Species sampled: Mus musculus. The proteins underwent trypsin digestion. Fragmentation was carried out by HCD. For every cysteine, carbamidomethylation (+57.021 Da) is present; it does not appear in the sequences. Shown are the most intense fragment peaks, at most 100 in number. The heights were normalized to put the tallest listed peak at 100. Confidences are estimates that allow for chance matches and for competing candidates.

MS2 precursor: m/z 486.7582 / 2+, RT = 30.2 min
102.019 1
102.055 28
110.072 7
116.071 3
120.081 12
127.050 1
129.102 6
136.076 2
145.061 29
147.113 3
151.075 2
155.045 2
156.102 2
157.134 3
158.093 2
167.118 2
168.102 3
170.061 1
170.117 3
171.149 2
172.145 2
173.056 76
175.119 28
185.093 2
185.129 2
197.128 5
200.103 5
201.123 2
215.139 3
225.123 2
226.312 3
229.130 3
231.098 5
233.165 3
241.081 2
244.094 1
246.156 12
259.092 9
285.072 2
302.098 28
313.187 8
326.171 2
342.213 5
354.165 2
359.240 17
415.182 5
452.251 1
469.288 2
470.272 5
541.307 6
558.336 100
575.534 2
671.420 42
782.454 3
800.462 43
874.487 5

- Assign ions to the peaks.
  - y1 +R, 175.119
- y2 +A, 246.156
- y3 +L, 359.240
- y5 +AQ, 558.336
- y6 +I, 671.420
- y7 +E, 800.462
- b1 +(carb)-E, 173.056
- b2 +E, 302.098
- b3 +I, 415.182
- y1-17, 158.093
- y2-17, 229.130
- y3-17, 342.213
- y4-18, 469.288
- y4-17, 470.272
- y5-17, 541.307
- y7-18, 782.454
- a1, 145.061
- IA-28 internal, 157.134
- IA internal, 185.129
- AQ internal, 200.103
- IAQ internal, 313.187
- imm. E, 102.055

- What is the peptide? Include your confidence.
  (carb)-EEIAQLAR (strong)